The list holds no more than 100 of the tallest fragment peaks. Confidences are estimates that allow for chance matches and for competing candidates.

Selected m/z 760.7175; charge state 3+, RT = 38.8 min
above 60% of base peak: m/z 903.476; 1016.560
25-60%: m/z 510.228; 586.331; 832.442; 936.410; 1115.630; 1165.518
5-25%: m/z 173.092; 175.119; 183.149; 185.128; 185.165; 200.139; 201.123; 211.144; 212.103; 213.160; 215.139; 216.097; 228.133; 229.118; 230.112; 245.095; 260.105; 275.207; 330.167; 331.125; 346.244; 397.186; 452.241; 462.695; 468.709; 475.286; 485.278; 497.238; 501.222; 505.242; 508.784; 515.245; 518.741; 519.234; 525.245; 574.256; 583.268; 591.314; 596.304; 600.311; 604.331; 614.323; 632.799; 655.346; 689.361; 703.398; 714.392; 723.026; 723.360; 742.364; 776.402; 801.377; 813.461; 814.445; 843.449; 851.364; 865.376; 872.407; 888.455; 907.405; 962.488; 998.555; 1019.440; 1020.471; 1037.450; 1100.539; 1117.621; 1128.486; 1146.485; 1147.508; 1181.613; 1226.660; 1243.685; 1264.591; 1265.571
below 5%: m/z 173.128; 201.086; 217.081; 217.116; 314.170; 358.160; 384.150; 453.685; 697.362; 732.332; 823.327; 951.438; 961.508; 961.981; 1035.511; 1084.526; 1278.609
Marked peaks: y2 at 275.207, y3 at 346.244, y4 at 475.286, y5 at 604.331, y6 at 703.398, y7 at 832.442, y8 at 903.476, y8++ at 452.241, y9 at 1016.560, y9++ at 508.784, y10 at 1115.630, y11 at 1243.685, y19++ at 1035.511, b2 at 211.144, b10 at 1037.450, y9-H2O at 998.555, y11-NH3 at 1226.660, b10-H2O at 1019.440, a2 at 183.149, int AT at 173.092, int LA at 185.128, int VL-CO at 185.165, int AK at 200.139, int AE at 201.086, int EV-CO at 201.123, int TQ-H2O at 212.103, int VL at 213.160, int TD at 217.081, int QV at 228.133, int EV at 229.118, int TQ at 230.112, int LAE at 314.170, int EVE at 358.160
Likeliest peptide: LPMFGCTDATQVLAEVEEAKK (almost certain, 99%)
Mods: none; Theoretical neutral mass: 2279.1178 Da; Error: +5.7 ppm; Precursor neutral mass: 2279.131 Da; Residues whose order the peaks leave open: L1-P2, M3-T10

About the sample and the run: Biological source: Nicotiana benthamiana. The peptides result from digestion with trypsin. Recorded with HCD fragmentation (instrument: Q Exactive).